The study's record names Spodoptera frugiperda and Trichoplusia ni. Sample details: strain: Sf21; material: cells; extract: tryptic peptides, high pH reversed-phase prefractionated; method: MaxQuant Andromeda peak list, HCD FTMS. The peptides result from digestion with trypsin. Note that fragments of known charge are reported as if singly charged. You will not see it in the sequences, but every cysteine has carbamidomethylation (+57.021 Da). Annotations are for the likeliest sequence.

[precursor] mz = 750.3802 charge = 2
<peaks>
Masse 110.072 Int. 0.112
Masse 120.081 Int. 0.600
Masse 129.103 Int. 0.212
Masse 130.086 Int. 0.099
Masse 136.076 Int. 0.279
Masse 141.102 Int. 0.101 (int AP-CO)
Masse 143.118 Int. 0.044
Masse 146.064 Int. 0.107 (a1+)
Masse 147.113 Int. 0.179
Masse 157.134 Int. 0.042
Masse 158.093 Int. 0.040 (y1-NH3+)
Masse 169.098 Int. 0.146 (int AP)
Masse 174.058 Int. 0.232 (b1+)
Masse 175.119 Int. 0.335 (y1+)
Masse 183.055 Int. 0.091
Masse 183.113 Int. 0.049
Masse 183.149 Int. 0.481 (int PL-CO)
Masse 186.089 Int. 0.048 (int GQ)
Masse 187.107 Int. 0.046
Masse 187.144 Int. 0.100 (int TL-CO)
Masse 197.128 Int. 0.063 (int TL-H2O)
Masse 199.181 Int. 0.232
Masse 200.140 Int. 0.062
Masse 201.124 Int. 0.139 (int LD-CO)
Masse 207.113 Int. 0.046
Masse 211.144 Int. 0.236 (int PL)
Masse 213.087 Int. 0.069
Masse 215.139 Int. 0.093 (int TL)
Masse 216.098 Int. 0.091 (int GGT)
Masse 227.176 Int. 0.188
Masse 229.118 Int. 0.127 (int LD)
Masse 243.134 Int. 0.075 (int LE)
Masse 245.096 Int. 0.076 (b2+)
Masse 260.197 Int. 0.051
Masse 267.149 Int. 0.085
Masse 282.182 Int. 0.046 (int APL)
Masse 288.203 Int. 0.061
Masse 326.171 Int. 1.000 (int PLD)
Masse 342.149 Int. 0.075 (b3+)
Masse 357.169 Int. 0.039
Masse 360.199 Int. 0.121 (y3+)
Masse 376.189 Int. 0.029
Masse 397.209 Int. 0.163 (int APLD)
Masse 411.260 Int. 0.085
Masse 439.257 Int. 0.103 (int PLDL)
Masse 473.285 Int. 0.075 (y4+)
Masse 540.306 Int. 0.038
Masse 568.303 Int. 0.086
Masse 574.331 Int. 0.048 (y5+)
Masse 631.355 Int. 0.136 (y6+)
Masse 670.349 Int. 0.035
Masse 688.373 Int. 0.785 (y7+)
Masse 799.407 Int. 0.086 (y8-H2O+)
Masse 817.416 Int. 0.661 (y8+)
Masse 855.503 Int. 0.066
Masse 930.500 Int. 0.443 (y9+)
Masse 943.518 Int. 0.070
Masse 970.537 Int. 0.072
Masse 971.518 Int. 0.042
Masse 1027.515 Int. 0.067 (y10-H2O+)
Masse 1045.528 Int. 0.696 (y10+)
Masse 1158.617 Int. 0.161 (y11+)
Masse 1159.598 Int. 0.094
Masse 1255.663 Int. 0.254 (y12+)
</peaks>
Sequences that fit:
* [Acetyl]-MAPLDLEGGTLGQR: 99%
Theoretical neutral mass: 1498.7450 Da
Precursor mass error: +0.6 ppm
Backbone bonds with an ion: 12 of 13
Measured neutral mass: 1498.746 Da
Order taken from the database: G12-Q13